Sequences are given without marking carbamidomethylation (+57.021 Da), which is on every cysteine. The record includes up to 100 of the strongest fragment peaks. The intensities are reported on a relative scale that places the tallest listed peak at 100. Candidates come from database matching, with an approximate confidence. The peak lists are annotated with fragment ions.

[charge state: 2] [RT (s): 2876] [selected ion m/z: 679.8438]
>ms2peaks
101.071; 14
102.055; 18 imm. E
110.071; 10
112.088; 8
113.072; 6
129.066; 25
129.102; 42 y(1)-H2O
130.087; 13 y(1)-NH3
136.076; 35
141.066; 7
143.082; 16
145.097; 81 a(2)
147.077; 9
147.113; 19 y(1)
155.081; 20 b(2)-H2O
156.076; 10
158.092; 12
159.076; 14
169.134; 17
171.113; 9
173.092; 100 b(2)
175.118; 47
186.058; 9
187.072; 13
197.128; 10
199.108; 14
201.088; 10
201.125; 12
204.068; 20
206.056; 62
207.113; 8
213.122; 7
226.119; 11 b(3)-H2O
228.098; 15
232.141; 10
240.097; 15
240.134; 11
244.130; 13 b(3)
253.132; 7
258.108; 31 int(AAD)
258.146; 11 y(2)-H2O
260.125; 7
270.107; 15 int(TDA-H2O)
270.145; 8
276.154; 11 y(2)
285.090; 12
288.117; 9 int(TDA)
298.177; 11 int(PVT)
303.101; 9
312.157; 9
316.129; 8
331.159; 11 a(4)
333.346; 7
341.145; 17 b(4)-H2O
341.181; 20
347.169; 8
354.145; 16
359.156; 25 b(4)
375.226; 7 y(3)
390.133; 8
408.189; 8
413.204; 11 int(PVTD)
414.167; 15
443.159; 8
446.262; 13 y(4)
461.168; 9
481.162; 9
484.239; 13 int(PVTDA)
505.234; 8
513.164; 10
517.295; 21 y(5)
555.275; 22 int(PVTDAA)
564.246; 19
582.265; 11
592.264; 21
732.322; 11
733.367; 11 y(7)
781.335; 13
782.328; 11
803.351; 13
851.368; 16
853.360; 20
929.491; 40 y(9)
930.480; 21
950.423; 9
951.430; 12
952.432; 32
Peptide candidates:
1. TAADAPVTDAAVEK, probability 99%
PTMs: none
Monoisotopic mass: 1357.6725 Da
Matched intensity: 41%
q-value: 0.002
Order not fixed by the main ion series: T1-A2, P6-V7, T8-D9

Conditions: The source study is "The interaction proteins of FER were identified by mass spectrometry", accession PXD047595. Species of origin: Arabidopsis thaliana. Protease used: trypsin. Instrument: Q Exactive Plus, HCD.